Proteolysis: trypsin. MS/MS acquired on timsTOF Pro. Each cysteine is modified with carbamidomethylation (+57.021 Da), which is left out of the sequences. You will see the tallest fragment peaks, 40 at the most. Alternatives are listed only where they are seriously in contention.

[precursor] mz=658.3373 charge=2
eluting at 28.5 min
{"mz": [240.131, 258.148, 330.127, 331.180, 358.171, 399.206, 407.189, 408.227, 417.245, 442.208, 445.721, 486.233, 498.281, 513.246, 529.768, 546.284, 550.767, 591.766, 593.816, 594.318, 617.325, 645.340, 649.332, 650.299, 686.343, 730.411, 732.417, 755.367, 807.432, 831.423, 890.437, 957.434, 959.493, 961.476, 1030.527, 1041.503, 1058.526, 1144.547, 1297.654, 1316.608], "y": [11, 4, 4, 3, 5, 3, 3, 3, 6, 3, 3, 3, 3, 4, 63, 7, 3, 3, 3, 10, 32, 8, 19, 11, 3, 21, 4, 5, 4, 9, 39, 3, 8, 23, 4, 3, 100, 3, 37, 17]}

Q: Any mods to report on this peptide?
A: No, nothing to report.

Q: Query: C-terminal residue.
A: That is arginine (R).

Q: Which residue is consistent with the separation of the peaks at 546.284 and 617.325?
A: gap=71.041; residue=alanine (A); residue mass=71.037

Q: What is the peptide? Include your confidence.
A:
- EKPACLAELER 0.99

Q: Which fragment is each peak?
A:
y9	1058.526
y9^2	529.768
y7	890.437
y5	617.325
y8	961.476
y6	730.411
parent-H2O^2	649.332
b2-H2O	240.131
y4	546.284
y3	417.245
b2	258.148
internal PACLA	513.246
y10^2	593.816
y9-NH3	1041.503
y7^2	445.721
b4-H2O	408.227
internal PACL	442.208

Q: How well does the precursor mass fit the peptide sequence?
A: The mass error is -0.1 ppm, as the calculated m/z is 658.3374.

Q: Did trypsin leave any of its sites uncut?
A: None present.

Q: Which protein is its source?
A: Testican-2 (A0A8C7WJR1, Oncorhynchus mykiss), residues 303 to 313 (other genes whose proteins hold it: 5).

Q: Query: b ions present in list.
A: b2.